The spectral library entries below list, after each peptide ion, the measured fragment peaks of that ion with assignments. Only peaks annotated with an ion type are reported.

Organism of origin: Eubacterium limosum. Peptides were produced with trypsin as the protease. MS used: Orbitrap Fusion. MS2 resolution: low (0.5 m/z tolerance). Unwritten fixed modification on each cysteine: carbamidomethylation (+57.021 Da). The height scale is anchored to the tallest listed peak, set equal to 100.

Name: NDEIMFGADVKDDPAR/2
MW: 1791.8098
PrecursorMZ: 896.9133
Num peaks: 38
325.2 4 y3-H2O
343.2 65 y3
359.1 15 b3
455.2 4 b4-NH3
458.2 21 y4
472.2 6 b4
573.2 9 y5
585.3 4 b5-H2O
586.2 6 b5-NH3
661.2 12 y12²⁺
701.5 13 y6
702.5 5 y6+i
717.8 12 y13²⁺
733.3 5 b6-NH3
782.5 28 y14²⁺
790.1 4 b7-NH3
800.4 34 y7
801.3 10 y7+i
839.9 4 y15²⁺
887.6 9 precursor-H2O²⁺
915.4 11 y8
916.5 3 y8+i
986.5 9 y9
987.5 6 y9+i
993.3 12 b9
994.3 4 b9+i
1043.4 56 y10
1044.5 23 y10+i
1092.3 10 b10
1190.5 41 y11
1191.4 21 y11+i
1321.5 36 y12
1322.5 23 y12+i
1335.5 29 b12
1336.5 9 b12+i
1433.5 10 b13-NH3
1450.5 100 b13
1451.5 55 b13+i
Estimated probability: 0.99

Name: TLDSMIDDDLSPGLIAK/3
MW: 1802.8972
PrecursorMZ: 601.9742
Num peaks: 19
215.1 12 b2
299.7 46 y6²⁺
331.3 17 y3
343.3 40 y7²⁺
501.4 23 y5
560.4 89 b10²⁺
572.3 38 y11²⁺
580.3 18 y6-H2O
596.0 45 precursor-H2O³⁺
598.5 26 y6
661.3 36 b6
685.4 100 y7
686.4 41 y7+i
794.1 16 b15²⁺
1006.4 61 b9
1007.3 24 b9+i
1119.4 25 b10
1120.5 13 b10+i
1206.4 20 b11
Estimated probability: 0.99

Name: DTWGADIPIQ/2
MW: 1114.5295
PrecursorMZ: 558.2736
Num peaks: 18
357.2 95 y3
358.1 17 y3+i
470.3 37 y4
471.2 5 y4+i
513.2 5 b5-H2O
531.2 29 b5
532.2 13 b5+i
585.2 26 y5
586.3 6 y5+i
646.2 26 b6
647.3 6 b6+i
713.4 6 y7
741.4 11 b7-H2O
759.3 100 b7
760.2 40 b7+i
951.4 3 b9-H2O
969.6 20 b9
970.5 5 b9+i
Estimated probability: 0.99